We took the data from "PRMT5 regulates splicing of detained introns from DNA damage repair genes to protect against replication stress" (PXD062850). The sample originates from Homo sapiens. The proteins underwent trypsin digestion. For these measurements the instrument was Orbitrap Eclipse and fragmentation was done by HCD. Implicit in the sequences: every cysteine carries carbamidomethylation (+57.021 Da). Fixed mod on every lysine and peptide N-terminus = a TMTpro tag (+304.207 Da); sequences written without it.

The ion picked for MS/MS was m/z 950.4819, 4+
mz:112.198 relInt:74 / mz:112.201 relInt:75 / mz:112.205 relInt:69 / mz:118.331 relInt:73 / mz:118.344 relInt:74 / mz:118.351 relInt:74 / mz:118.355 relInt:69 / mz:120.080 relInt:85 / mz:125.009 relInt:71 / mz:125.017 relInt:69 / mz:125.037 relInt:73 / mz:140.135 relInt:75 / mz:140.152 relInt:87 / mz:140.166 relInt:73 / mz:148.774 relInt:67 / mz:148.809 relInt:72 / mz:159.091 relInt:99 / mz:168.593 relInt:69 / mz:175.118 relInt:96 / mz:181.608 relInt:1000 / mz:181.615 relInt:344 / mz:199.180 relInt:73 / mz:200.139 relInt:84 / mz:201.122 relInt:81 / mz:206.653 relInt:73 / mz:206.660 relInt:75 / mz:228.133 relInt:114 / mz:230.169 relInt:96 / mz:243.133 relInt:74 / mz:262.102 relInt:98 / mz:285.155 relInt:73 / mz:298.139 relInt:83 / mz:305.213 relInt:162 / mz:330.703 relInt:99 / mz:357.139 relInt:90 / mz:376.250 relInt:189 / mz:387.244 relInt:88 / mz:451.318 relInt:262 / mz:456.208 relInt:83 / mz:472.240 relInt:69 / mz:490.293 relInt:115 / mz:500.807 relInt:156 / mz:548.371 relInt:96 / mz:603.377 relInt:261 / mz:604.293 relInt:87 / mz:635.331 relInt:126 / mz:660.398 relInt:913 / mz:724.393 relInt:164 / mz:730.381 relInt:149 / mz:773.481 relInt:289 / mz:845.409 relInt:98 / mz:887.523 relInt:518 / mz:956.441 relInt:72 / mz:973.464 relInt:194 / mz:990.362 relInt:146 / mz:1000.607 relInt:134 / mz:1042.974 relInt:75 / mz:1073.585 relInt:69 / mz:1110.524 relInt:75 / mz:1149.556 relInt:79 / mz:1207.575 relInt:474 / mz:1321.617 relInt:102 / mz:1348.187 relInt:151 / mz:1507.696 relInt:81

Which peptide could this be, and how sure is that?
* AGGLGLNLQSADTVIIFDSDWNPHQDLQAQDR (99%)

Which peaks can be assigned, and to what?
| m/z | ion |
|---|---|
| 120.080 | immonium F |
| 159.091 | immonium W |
| 175.118 | y1 |
| 200.139 | LN-CO internal |
| 201.122 | TV internal |
| 228.133 | LN internal |
| 285.155 | GLN internal |
| 305.213 | tag ion |
| 376.250 | b1 |
| 490.293 | b3 |
| 603.377 | b4 |
| 604.293 | y10++ |
| 660.398 | b5 |
| 730.381 | y6 |
| 773.481 | b6 |
| 845.409 | y7 |
| 887.523 | b7 |
| 956.441 | y8-NH3 |
| 973.464 | y8 |
| 1000.607 | b8 |
| 1042.974 | y17++ |
| 1110.524 | y9 |
| 1207.575 | y10 |
| 1321.617 | y11 |
| 1507.696 | y12 |

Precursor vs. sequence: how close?
Taking 950.4806 as the calculated m/z, the error equals +1.3 ppm.

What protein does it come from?
SWI/SNF-related matrix-associated actin-dependent regulator of chromatin subfamily A member 4 (SMARCA4, P51532), residues 1158 to 1189.

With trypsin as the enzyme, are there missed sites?
Count: 0.

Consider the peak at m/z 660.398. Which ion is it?
The peak at m/z 660.398 is assigned to b5, which represents the first 5 residues (AGGLG), charge 1+.